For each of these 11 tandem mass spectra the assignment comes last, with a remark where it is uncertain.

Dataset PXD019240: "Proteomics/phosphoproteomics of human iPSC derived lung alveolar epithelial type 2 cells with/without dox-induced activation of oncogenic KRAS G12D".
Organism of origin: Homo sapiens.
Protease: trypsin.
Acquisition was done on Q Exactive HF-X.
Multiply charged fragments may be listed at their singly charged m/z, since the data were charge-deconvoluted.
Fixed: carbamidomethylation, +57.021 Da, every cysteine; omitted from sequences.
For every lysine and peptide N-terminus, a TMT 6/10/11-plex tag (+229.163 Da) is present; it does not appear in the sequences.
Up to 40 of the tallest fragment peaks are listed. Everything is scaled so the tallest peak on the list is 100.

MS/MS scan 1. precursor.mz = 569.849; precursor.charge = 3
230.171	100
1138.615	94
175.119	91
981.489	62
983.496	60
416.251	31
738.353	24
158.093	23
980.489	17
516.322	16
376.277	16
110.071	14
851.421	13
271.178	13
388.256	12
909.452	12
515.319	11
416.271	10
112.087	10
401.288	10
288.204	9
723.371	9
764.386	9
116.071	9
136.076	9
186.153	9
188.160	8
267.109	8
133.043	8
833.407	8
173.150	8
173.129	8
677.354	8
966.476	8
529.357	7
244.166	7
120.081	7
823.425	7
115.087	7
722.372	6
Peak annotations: none
Proposed peptide: not identified

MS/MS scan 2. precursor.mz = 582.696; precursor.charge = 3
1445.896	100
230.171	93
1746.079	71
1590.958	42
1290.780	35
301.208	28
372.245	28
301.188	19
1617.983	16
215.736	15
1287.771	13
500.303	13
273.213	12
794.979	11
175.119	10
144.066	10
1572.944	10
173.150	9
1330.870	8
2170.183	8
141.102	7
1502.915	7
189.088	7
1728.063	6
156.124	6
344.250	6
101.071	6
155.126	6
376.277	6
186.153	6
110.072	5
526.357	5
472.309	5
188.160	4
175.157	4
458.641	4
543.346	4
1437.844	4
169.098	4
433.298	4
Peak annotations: none
Proposed peptide: none found

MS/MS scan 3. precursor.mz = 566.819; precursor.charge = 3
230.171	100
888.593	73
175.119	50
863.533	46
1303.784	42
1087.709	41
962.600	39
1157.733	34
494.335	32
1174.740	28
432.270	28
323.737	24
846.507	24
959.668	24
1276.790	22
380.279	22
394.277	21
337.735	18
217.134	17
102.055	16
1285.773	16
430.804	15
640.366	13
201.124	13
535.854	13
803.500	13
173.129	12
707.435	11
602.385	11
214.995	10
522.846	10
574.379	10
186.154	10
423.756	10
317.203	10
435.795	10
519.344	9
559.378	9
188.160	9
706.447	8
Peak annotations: none
Proposed peptide: no reliable match

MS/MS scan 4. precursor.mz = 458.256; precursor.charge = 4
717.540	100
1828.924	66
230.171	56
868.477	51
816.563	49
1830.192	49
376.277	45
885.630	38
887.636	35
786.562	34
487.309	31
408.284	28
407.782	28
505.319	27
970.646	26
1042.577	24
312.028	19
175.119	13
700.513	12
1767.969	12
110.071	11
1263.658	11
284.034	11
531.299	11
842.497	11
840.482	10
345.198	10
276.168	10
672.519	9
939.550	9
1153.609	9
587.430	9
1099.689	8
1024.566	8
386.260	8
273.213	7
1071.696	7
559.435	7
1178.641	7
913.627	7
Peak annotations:
y1 376.28
y2 505.32
b2 386.26
b3 487.31
tag ion 230.17
Proposed peptide: VGTFRQM[Oxidation]LM[Oxidation]EK 70%; alternatively another sequence or form 30%

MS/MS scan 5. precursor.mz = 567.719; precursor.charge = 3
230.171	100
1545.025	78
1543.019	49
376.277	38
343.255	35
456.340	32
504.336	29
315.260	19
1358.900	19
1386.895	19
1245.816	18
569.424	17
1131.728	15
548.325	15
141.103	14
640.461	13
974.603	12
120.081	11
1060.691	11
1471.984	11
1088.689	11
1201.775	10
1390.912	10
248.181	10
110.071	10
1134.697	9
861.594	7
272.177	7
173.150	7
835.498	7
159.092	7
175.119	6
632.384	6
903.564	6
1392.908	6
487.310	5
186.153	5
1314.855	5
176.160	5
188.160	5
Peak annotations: none
Proposed peptide: unknown

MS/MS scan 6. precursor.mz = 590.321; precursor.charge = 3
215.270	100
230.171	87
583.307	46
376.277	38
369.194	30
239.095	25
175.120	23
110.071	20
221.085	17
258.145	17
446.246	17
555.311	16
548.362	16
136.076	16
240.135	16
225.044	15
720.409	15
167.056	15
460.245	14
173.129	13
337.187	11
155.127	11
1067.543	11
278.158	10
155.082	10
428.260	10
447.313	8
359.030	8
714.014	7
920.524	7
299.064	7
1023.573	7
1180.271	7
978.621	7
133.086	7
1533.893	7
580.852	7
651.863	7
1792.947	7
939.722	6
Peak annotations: none
Proposed peptide: unknown

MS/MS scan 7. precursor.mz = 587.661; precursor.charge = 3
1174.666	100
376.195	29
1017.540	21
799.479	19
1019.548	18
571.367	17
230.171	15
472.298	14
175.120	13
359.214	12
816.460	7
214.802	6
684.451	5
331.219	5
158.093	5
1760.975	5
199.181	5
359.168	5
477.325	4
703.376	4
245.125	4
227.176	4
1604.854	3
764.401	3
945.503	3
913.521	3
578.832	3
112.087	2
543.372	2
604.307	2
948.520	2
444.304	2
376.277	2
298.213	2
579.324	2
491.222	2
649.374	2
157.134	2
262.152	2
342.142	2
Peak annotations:
y1 175.12
y1-NH3 158.09
precursor 1760.98
R-NH3 immonium 112.09
tag ion 230.17
Proposed peptide: AEDEWKAQVAR 55%; alternatively another sequence or form 45%

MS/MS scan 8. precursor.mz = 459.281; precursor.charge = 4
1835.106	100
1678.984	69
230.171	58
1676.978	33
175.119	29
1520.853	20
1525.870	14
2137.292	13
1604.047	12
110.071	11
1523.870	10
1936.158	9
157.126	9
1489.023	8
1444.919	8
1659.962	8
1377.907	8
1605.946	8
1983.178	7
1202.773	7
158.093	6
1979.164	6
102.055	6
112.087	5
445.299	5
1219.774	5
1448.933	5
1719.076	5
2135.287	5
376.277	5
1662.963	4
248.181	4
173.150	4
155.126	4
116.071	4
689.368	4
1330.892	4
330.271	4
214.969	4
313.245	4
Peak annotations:
y1 175.12
b4 1202.77
b8 1659.96
y1-NH3 158.09
E immonium 102.06
R-NH3 immonium 112.09
tag ion 230.17
Proposed peptide: EKKELQSER 40%; alternatively KEEKEAVSAR 5%; alternatively another sequence or form 55%

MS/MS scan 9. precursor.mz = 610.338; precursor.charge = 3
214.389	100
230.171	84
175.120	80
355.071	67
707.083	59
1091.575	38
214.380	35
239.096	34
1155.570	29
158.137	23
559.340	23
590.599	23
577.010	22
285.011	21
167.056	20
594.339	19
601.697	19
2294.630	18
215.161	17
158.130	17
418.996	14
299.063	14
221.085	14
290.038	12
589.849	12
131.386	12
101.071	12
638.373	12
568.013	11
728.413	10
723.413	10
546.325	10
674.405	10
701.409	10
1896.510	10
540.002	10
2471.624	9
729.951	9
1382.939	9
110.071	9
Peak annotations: none
Proposed peptide: not identified

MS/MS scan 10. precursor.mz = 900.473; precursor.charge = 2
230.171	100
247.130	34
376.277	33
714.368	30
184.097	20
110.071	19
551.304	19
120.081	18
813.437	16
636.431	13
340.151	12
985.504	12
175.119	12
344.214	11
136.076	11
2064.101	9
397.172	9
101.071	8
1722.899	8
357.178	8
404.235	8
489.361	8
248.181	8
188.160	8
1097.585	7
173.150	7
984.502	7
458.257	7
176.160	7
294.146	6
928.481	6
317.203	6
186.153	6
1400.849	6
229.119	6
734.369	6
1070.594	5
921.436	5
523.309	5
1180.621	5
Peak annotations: none
Proposed peptide: not identified

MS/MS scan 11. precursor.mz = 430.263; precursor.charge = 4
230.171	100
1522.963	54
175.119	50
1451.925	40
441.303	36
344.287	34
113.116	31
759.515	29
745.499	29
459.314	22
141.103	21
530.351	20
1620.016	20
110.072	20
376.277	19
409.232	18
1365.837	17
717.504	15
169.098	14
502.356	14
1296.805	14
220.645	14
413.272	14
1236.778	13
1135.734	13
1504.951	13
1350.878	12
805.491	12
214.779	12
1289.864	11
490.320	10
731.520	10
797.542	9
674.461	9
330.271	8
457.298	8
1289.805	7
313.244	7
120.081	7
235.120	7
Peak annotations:
y1 376.28
y2 490.32
b3²⁺ 413.27
a3 797.54
H immonium 110.07
F immonium 120.08
tag ion 230.17
Proposed peptide: THKQQFNK 55%; alternatively another sequence or form 45%